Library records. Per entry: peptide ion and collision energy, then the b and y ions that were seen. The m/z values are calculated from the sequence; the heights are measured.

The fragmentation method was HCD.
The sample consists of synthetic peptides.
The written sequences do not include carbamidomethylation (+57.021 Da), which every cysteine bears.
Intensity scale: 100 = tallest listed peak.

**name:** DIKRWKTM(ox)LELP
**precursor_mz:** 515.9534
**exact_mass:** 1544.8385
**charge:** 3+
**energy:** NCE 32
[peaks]
116.0706(100) = y1
229.1183(4) = b2
229.1547(7) = y2
513.3143(2) = b4
538.2895(2) = b8++
594.8315(6) = b9++
659.3528(20) = b10++
715.8948(15) = b11++
827.4886(1) = b6

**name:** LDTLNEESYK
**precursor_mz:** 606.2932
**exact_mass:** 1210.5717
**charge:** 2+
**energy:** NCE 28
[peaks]
147.1128(14) = y1
229.1183(100) = b2
310.1761(12) = y2
330.1660(54) = b3
385.1718(1) = y6++
397.2082(19) = y3
441.7138(5) = y7++
443.2500(3) = b4
492.2376(15) = y8++
526.2507(17) = y4
549.7511(2) = y9++
557.2930(2) = b5
655.2933(20) = y5
686.3356(1) = b6
769.3363(90) = y6
882.4203(32) = y7
983.4680(64) = y8
1098.4950(38) = y9

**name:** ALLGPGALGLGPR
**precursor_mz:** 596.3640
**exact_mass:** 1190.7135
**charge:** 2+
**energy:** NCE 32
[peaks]
185.1284(42) = b2
272.1717(2) = y2
298.2125(6) = b3
329.1932(9) = y3
355.2340(6) = b4
419.2507(78) = y9++
442.2773(4) = y4
447.7614(24) = y10++
499.2987(30) = y5
504.3035(7) = y11++
509.3082(5) = b6
560.8455(1) = y12++
580.3453(1) = b7
612.3828(25) = y6
683.4199(12) = y7
740.4413(24) = y8
837.4941(75) = y9
894.5156(100) = y10
1007.5997(30) = y11